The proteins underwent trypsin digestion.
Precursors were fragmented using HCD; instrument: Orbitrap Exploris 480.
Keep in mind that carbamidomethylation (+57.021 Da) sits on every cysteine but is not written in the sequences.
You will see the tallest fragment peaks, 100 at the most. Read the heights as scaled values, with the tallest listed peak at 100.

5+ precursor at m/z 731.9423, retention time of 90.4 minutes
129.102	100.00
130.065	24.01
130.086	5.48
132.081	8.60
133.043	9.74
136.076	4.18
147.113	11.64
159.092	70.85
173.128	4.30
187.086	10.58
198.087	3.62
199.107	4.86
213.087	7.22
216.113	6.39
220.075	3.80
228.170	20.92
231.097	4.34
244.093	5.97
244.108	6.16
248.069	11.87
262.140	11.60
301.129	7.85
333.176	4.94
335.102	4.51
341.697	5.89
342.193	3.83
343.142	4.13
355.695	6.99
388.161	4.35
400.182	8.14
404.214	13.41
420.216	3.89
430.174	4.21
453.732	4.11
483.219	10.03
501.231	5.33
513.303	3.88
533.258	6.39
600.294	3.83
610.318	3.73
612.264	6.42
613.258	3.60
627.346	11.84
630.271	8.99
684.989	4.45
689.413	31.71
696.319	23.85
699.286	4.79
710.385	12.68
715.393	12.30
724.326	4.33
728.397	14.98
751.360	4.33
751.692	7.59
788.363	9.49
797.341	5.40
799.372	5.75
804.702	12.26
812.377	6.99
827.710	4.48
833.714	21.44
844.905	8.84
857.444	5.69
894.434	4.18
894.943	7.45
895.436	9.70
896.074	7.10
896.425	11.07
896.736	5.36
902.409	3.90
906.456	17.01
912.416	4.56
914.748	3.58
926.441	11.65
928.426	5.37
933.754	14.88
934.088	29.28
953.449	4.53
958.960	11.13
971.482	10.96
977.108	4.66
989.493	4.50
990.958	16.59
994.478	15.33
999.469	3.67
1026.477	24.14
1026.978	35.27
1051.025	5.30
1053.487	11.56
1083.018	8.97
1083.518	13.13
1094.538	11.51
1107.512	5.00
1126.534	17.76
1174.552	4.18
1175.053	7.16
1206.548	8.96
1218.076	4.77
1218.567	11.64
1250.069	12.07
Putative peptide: KVPTSNTEGGWSCSLAEYIRHNDM[Oxidation]PIYEAADK (confidence 99%)
Modified residues: oxidation on M24; Theoretical neutral mass: 3654.6719 Da; Mass error: +0.9 ppm; Bond coverage: 24 of 31; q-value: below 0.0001; Residues the ladder does not order: K1-V2, P3-S5, R20-D23, P25-I26
What each peak is: 147.113 y_1 +K, 262.140 y_2 +D, 333.176 y_3 +A, 404.214 y_4 +A, 533.258 y_5 +E, 696.319 y_6 +Y, 906.456 y_8 +PI, 453.732 y_8²⁺, 1053.487 y_9 +M[Oxidation], 788.363 y_13²⁺, 844.905 y_14²⁺ +I, 926.441 y_15²⁺ +Y, 990.958 y_16²⁺ +E, 1026.477 y_17²⁺ +A, 1083.018 y_18²⁺ +L, 1126.534 y_19²⁺ +S, 751.360 y_19³⁺, 1206.548 y_20²⁺ +C, 804.702 y_20³⁺, 1250.069 y_21²⁺ +S, 833.714 y_21³⁺, 914.748 y_23³⁺ +GW, 933.754 y_24³⁺ +G, 228.170 b_2 +KV, 513.303 b_5 +PTS, 627.346 b_6 +N, 728.397 b_7 +T, 971.482 b_10 +EGG, 129.102 y_1-H2O, 130.086 y_1-NH3, 989.493 y_9-CH4SO, 1218.567 y_11-CH4SO, 894.434 y_15-CH4SO²⁺, 958.960 y_16-CH4SO²⁺, 994.478 y_17-CH4SO²⁺, 1051.025 y_18-CH4SO²⁺, 1094.538 y_19-CH4SO²⁺, 1174.552 y_20-CH4SO²⁺, 1218.076 y_21-CH4SO²⁺, 610.318 b_6-NH3, 710.385 b_7-H2O, 355.695 b_7-H2O²⁺, 420.216 b_8-H2O²⁺, 199.107 internal PT, 213.087 internal TE-H2O, 216.113 internal GW-CO, 220.075 internal SC-CO, 231.097 internal TE, 244.093 internal EGG, 244.108 internal GW, 248.069 internal SC, 301.129 internal GGW, 335.102 internal SCS, 388.161 internal GGWS, 400.182 internal PTSN, 430.174 internal EGGW, 501.231 internal PTSNT, 630.271 internal PTSNTE, 133.043 C(cam) immonium, 136.076 Y immonium, 159.092 W immonium, 751.692 y_19³⁺ 13C, 894.943 y_15-CH4SO²⁺ 13C, 934.088 y_24³⁺ 13C, 1026.978 y_17²⁺ 13C, 1083.518 y_18²⁺ 13C, 1175.053 y_20-CH4SO²⁺ 13C